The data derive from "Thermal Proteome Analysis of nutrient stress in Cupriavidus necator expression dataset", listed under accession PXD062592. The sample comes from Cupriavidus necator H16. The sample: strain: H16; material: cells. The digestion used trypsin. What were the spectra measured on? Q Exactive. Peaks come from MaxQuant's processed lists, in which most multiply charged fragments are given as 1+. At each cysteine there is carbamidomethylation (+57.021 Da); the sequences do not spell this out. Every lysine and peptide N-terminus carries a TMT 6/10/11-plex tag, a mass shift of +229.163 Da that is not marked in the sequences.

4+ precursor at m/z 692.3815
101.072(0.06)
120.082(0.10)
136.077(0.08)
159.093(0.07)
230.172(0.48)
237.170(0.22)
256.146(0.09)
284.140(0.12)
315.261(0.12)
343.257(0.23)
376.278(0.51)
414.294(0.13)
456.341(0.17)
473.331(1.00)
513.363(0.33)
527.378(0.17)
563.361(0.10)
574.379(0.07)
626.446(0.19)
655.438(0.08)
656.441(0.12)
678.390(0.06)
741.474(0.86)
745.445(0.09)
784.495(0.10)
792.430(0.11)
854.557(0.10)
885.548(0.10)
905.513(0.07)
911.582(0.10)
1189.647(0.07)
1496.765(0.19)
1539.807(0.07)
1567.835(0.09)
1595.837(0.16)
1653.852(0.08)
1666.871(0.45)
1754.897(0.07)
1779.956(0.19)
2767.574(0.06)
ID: no peptide assigned
Neutral mass: 2765.497 Da